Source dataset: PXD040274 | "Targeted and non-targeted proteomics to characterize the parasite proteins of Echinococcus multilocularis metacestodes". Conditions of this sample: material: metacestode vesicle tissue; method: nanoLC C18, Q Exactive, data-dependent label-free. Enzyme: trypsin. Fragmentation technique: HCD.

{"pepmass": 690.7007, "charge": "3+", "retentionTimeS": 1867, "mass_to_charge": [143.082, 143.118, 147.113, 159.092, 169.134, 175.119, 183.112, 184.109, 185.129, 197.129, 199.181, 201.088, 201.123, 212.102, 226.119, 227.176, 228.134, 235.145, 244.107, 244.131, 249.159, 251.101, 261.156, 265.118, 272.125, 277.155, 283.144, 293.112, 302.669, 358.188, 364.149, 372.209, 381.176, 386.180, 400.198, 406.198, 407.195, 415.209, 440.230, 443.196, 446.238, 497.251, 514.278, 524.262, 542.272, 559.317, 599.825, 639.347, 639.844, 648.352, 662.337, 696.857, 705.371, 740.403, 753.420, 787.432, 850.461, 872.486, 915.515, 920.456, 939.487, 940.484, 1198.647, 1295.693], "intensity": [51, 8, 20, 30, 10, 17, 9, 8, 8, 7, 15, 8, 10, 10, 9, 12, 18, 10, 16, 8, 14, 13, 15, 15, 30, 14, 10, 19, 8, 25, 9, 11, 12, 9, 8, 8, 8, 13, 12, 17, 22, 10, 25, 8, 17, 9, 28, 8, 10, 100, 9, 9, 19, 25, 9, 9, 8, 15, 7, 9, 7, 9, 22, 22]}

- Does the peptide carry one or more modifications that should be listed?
  No, none to report.

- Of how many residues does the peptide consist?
  It has 19 residues.

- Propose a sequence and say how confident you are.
  AAEYLINPPADKDLIGQNK
Conf.: 99%

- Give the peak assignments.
  m/z 648.352: y12++
m/z 143.082: b2
m/z 272.125: b3
m/z 599.825: y11++
m/z 446.238: y4
m/z 1295.693: y12
m/z 1198.647: y11
m/z 147.113: y1
m/z 705.371: y13++
m/z 261.156: y2
m/z 381.176: int(PPAD)
m/z 639.844: y12-NH3++
m/z 364.149: int(AEY)
m/z 787.432: y7
m/z 559.317: y5
m/z 696.857: y13-NH3++
m/z 406.198: int(EYL)
m/z 244.131: a3
m/z 639.347: y12-H2O++

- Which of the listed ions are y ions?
  y1, y2, y4, y5, y7, y11, y12 and y13.

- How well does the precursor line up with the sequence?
  The mass error is +0.5 ppm, as the calculated m/z is 690.7004.

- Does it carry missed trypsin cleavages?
  1 left uncut: after K12.